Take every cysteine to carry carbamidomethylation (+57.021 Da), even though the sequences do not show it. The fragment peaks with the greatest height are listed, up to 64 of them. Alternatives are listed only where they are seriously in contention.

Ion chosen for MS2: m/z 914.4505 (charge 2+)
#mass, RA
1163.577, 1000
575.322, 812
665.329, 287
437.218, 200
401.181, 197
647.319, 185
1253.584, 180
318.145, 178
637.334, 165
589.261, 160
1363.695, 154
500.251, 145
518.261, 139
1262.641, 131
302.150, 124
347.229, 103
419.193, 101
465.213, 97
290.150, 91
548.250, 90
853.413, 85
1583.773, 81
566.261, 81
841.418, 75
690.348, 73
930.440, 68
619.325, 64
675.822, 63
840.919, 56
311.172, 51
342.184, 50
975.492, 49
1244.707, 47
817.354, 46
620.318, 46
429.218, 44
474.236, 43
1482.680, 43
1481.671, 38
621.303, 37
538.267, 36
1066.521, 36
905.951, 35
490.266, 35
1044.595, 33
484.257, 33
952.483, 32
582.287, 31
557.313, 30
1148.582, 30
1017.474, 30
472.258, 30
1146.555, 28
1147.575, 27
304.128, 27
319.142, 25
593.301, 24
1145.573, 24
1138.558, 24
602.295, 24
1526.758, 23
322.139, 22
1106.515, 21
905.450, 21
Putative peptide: FPGYTVPNVYDPMISK
Match confidence: 99%
Elemental formula: C86H126N18O24S
Monoisotopic mass: 1826.8913 Da
Precursor error: -2.7 ppm
Protein: Propionyl-CoA carboxylase, alpha subunit (pccA, Q1DDA2)
Species: Myxococcus xanthus
Specificity: one end was not made by the enzyme
Residues the ladder does not order: P12-M13, I14-K16
Peak annotations:
- b3, 302.150
- internal-GYT-H2O, 304.128
- internal-VPN, 311.172
- internal-PGY, 318.145
- internal-GYT, 322.139
- internal-PMI, 342.184
- y3, 347.229
- internal-PGYT, 419.193
- internal-PMIS, 429.218
- a4, 437.218
- b4, 465.213
- internal-PNVY, 474.236
- internal-PGYTV, 518.261
- a5, 538.267
- b5-H2O, 548.250
- y5-H2O, 557.313
- b5, 566.261
- y5, 575.322
- y10²⁺, 582.287
- internal-PNVYD, 589.261
- a6, 637.334
- b6-H2O, 647.319
- b6, 665.329
- y6, 690.348
- y15²⁺, 840.919
- y15²⁺ isotope, 841.418
- y7, 853.413
- p-H2O²⁺, 905.450
- p-H2O²⁺ isotope, 905.951
- y8, 952.483
- b9, 975.492
- y9, 1066.521
- b10, 1138.558
- y10-H2O, 1145.573
- y10-NH3, 1146.555
- y10, 1163.577
- b11, 1253.584
- y11, 1262.641
- y12, 1363.695
- b13, 1481.671
- b13 isotope, 1482.680
- y13, 1526.758
- y14, 1583.773

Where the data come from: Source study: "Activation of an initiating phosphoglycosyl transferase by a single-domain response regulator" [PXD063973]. The sample comes from Myxococcus xanthus DK 1622. Sample details: strain: DK1622 background; material: cells. Proteins were digested with trypsin. Note that the data were acquired on Orbitrap Exploris 480 with HCD fragmentation.